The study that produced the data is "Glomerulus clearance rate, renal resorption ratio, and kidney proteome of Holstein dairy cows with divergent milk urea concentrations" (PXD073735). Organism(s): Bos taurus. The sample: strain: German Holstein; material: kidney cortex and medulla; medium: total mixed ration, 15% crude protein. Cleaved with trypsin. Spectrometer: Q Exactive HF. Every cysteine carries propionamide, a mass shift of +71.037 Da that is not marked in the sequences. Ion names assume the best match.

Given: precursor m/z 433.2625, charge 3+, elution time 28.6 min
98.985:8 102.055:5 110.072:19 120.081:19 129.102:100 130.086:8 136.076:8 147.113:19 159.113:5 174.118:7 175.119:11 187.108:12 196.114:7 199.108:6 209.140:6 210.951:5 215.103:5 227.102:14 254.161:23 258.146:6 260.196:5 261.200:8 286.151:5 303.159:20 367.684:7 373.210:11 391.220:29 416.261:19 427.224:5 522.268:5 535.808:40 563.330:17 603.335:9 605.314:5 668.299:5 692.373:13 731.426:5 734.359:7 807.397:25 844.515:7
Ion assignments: 147.113 [y1]; 603.335 [y5]; 731.426 [y6]; 844.515 [y7]; 535.808 [y9(2+)]; 129.102 [y1-H2O]; 130.086 [y1-NH3]; 258.146 [y2-H2O]; 102.055 [E immonium]
Ranked matches:
1. VKPEIKDVIEK	0.99
Explained intensity: 37%
Bond coverage: 5 of 10
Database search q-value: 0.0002
Organism: Bos taurus
Neutral mass: 1296.766 Da
Residues the ladder does not order: V1-K2, P3-E4, D7-E10
Likely interfering peptide: RPHVDEFLQR (3+, m/z 432.90): 175.119 [y1]; 254.161 [b2]; 391.220 [b3]; 416.261 [y3]; 563.330 [y4]; 605.314 [b5]; 692.373 [y5]; 734.359 [b6]; 807.397 [y6]